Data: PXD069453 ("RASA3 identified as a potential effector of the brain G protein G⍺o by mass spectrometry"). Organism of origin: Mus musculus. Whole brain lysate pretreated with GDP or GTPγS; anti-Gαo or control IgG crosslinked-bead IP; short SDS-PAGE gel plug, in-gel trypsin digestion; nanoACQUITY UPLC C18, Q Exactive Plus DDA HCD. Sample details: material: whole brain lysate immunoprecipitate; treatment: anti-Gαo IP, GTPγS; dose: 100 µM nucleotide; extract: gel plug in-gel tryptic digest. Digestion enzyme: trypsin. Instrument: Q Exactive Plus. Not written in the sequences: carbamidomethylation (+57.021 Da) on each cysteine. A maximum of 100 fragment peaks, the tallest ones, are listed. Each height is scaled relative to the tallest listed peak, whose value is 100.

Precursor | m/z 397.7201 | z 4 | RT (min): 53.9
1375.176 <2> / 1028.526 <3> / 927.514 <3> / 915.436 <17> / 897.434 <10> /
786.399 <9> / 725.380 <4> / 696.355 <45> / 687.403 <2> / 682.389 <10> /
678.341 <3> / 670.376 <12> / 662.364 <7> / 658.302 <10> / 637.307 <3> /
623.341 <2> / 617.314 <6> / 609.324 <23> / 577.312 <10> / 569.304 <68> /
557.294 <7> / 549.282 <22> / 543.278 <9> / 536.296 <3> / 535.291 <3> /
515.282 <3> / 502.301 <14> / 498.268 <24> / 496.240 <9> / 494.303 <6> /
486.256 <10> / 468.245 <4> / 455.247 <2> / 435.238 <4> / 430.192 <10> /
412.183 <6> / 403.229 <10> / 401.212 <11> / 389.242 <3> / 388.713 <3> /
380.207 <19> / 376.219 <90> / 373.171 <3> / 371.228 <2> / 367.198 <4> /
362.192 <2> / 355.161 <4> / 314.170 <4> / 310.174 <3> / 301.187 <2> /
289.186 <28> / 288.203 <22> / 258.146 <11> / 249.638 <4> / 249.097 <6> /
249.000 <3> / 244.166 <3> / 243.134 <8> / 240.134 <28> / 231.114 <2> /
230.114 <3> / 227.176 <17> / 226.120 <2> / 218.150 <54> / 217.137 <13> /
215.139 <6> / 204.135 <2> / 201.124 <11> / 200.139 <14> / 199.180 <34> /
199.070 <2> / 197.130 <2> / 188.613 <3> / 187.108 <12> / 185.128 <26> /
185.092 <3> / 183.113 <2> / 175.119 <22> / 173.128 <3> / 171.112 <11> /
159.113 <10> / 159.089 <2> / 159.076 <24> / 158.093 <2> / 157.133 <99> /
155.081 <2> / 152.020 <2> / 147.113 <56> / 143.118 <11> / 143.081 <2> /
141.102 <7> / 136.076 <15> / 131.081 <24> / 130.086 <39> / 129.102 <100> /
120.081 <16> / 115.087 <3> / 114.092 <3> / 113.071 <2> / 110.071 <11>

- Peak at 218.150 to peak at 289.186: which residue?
  It works out to 71.036, which fits alanine (A) (residue mass 71.037).

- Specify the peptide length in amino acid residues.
  Peptide length = 15 residues.

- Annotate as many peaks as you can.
  129.102 = y1-H2O; 130.086 = y1-NH3; 147.113 = y1; 157.133 = a2; 185.128 = b2; 188.613 = y4++; 200.139 = y2-H2O; 201.124 = y2-NH3; 218.150 = y2; 230.114 = int. SAA; 240.134 = int. GIS-H2O; 258.146 = int. GIS; 289.186 = y3; 314.170 = b3; 355.161 = int. EKN[+0.9840]-H2O; 371.228 = int. IEK; 373.171 = int. EKN[+0.9840]; 376.219 = y4; 430.192 = int. KEDG; 486.256 = int. IEKN[+0.9840]; 557.294 = b5; 670.376 = b6; 927.514 = b8

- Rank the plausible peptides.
  AIEKN[+0.9840]LKEDGISAAK
Certainty: high
Next best: none in contention